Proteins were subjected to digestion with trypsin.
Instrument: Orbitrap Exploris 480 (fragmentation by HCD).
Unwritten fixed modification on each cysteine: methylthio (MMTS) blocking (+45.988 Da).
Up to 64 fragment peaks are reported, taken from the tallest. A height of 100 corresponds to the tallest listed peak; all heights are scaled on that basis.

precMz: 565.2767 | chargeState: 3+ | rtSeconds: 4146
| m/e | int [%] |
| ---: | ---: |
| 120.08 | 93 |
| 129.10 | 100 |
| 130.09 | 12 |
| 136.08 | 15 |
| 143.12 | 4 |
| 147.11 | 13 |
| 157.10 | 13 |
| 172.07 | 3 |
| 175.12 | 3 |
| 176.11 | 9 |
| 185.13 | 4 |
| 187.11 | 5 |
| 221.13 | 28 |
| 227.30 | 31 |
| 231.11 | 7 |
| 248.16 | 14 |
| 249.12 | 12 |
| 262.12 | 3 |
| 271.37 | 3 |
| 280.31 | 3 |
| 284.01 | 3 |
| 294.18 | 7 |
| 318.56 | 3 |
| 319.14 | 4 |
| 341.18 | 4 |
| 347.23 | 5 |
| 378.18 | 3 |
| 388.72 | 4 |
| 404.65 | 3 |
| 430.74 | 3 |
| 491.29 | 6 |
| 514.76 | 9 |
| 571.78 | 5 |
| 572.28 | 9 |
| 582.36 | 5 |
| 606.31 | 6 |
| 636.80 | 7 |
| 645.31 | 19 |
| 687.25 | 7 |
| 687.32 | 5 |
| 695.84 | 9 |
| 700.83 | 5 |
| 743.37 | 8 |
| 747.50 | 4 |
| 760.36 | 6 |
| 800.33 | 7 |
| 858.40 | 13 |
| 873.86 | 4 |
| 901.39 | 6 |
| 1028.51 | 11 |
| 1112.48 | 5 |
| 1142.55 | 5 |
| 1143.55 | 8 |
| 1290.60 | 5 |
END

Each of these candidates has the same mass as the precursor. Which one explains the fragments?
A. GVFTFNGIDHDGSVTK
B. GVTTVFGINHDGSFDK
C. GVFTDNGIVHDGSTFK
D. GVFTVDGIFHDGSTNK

Select A (GVFTFNGIDHDGSVTK). Matched b and y ions stand at 14 for A, 2 for B, 6 for C and 4 for D.

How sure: 99%
Identified fragments:
| m/z | ion |
|---|---|
| 120.08 | immonium F |
| 129.10 | a2 |
| 130.09 | y1-NH3 |
| 147.11 | y1 |
| 157.10 | b2 |
| 172.07 | int NG |
| 187.11 | int SV |
| 221.13 | int FT-CO |
| 231.11 | int FT-H2O |
| 248.16 | y2 |
| 249.12 | int FT |
| 262.12 | int FN |
| 319.14 | int FNG |
| 347.23 | y3 |
| 491.29 | y5 |
| 514.76 | y10^2 |
| 571.78 | y11^2 |
| 606.31 | y6 |
| 636.80 | y12-NH3^2 |
| 645.31 | y12^2 |
| 687.32 | y13-NH3^2 |
| 695.84 | y13^2 |
| 743.37 | y7 |
| 760.36 | y14-H2O^2 |
| 858.40 | y8 |
| 1028.51 | y10 |
| 1142.55 | y11 |